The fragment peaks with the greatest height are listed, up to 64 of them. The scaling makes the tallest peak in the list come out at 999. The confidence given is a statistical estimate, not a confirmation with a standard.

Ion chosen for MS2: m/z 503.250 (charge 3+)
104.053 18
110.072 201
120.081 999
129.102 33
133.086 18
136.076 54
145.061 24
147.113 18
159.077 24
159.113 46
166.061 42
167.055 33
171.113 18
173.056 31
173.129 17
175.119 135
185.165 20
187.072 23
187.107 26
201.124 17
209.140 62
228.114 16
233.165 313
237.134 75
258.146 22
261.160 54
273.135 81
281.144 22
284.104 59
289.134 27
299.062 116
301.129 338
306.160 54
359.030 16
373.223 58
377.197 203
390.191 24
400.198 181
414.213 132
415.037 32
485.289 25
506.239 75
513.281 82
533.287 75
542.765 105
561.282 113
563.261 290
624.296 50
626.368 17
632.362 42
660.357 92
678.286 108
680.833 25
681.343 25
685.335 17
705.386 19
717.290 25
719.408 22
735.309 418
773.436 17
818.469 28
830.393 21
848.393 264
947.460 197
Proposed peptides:
1. FLYHVLGN(deam)GEAMR (0.99)
Modifications: deamidation on N8
Molecular formula: C68H102N18O19S
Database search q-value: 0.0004
Organism: Paracoccus denitrificans
Identified fragments: imm. F 120.081, y7 735.309, internal YH 301.129, a2 233.165, y5 563.261, y8 848.393, y3 377.197, imm. H 110.072, y9 947.460, internal YHV 400.198, y1 175.119, internal LYH 414.213, b4 561.282, y6 678.286, y10++ 542.765, b5 660.357, internal LYHV 513.281, internal YH-CO 273.135, internal HV 237.134, y4 506.239, a4 533.287, internal HV-CO 209.140, imm. Y 136.076, b2 261.160, y2 306.160, y11++ 624.296, internal GN(deam) 173.056, y2-NH3 289.134, y12++ 680.833, internal GN(deam)-CO 145.061, internal GE-CO 159.077, internal GE 187.072, b4++ 281.144, imm. M 104.053, internal LG 171.113, b6 773.436

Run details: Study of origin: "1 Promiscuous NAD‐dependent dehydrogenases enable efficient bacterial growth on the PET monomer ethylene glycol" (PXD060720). The biological source of the sample is Paracoccus denitrificans SD1. Recorded for this sample: material: cells. Peptides were produced with trypsin as the protease. Data were collected with HCD fragmentation on Orbitrap Exploris 480.